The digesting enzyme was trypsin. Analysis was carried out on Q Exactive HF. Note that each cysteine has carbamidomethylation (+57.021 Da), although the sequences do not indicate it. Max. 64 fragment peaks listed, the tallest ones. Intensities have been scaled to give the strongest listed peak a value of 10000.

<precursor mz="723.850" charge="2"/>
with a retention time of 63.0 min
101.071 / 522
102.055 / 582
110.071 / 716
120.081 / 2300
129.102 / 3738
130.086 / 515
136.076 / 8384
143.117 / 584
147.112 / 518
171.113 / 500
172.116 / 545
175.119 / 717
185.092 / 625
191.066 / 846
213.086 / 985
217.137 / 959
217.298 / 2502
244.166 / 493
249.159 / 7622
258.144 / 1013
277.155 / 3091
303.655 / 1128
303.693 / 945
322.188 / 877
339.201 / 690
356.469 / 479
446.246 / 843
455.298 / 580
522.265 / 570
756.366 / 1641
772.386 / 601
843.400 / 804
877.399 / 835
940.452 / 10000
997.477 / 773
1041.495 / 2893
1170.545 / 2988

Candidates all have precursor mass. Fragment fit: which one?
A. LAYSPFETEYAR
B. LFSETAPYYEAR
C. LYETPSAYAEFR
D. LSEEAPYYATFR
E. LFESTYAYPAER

C fits best.

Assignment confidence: 0.99
Fragment ions: imm(E) (102.055); imm(F) (120.081); imm(Y) (136.076); y1 (175.119); int. PS (185.092); a2 (249.159); b2 (277.155); y2 (322.188); y4 (522.265); y6 (756.366); y7 (843.400); y8 (940.452); y9 (1041.495); y10 (1170.545)